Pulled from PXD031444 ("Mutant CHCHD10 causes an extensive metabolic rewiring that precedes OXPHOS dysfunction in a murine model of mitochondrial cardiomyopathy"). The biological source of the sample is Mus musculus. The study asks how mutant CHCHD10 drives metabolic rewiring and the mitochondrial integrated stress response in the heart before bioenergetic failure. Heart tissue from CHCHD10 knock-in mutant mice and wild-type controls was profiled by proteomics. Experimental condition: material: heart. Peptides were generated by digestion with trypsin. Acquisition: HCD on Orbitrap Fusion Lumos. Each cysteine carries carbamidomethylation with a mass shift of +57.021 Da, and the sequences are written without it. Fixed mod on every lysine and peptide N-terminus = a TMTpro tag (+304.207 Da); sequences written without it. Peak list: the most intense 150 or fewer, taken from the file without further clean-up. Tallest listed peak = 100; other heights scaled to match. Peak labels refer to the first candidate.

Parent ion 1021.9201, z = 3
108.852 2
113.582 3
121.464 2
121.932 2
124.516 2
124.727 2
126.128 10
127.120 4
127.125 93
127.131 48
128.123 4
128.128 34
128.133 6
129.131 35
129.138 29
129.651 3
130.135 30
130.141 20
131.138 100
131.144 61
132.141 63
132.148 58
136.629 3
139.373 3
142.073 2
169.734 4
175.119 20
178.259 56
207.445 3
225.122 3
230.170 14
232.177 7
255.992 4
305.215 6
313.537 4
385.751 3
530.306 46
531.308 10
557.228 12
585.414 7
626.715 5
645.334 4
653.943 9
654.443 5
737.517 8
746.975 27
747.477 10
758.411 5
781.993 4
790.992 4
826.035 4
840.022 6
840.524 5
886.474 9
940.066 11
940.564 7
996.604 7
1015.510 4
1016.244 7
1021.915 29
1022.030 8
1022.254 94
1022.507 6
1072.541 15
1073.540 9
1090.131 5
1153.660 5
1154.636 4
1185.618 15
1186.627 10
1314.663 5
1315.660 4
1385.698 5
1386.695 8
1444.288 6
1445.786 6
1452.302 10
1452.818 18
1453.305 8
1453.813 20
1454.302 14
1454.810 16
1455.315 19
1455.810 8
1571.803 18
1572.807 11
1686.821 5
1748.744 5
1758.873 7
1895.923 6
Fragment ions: 175.119 (y1), 530.306 (y4), 645.334 (y5), 758.411 (y6), 886.474 (y7), 1015.510 (y8), 1072.541 (y9), 1185.618 (y10), 1314.663 (y11), 1385.698 (y12), 1571.803 (y14), 1686.821 (y15), 737.517 (b1), 585.414 (b2++), 653.943 (b3++), 746.975 (b5++), 840.022 (b7++), 940.066 (b9++), 996.604 (b10++), 1153.660 (b13++), 1016.244 (precursor-NH3+++), 1021.915 (precursor+++), 305.215 (intact tag), 126.128 (tag reporter), 127.120 (tag reporter), 127.125 (tag reporter), 127.131 (tag reporter), 128.123 (tag reporter), 128.128 (tag reporter), 128.133 (tag reporter), 129.131 (tag reporter), 129.138 (tag reporter), 130.135 (tag reporter), 130.141 (tag reporter), 131.138 (tag reporter), 131.144 (tag reporter), 132.141 (tag reporter), 132.148 (tag reporter), 531.308 (y4 isotope), 654.443 (b3++ isotope), 747.477 (b5++ isotope), 840.524 (b7++ isotope), 940.564 (b9++ isotope), 1022.254 (precursor+++ isotope), 1073.540 (y9 isotope), 1186.627 (y10 isotope), 1315.660 (y11 isotope), 1386.695 (y12 isotope), 1572.807 (y14 isotope)
Best hit: KKHADSVAELGEQIDNLQR - almost certain